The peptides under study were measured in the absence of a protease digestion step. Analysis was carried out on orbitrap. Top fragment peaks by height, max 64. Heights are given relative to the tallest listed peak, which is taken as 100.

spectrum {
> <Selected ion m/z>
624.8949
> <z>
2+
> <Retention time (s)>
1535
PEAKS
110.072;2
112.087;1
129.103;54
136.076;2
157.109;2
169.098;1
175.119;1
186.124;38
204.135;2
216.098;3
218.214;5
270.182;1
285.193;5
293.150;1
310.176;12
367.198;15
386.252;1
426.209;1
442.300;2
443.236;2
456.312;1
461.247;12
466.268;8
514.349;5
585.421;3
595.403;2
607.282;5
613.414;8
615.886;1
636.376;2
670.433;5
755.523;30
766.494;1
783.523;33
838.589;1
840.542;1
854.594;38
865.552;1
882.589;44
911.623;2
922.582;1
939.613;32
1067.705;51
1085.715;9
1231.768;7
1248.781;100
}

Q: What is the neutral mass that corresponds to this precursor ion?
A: Neutral mass = 2 × (m/z − 1.00728) = 1247.775 Da.

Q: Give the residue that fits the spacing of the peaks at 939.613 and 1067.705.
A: The observed gap, 128.092, agrees with the residue mass of lysine (K), 128.095.

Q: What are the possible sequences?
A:
* RTKKVGIVGKY, 99%

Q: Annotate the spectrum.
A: immonium R-NH3 = 112.087; immonium Y = 136.076; int(GK) = 186.124; int(VGI) = 270.182; int(KVG) = 285.193; y2-NH3 = 293.150; y2 = 310.176; y3 = 367.198; b3 = 386.252; y4 = 466.268; b4 = 514.349; a5 = 585.421; b5-H2O = 595.403; b5 = 613.414; p-H2O(2+) = 615.886; y6 = 636.376; b6 = 670.433; a7 = 755.523; b7-NH3 = 766.494; b7 = 783.523; a8 = 854.594; b8 = 882.589; a9 = 911.623; b9-NH3 = 922.582; b9 = 939.613; b10 = 1067.705; p = 1248.781

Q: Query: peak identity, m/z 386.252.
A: It is b3 at m/z 386.252: the first 3 residues (RTK), charge 1+.

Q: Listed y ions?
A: y2, y3, y4 and y6.

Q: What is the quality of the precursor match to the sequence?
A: The m/z should be 624.8930 in theory, so the error is +3.1 ppm.

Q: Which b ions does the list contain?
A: b3, b4, b5, b6, b7, b8, b9 and b10.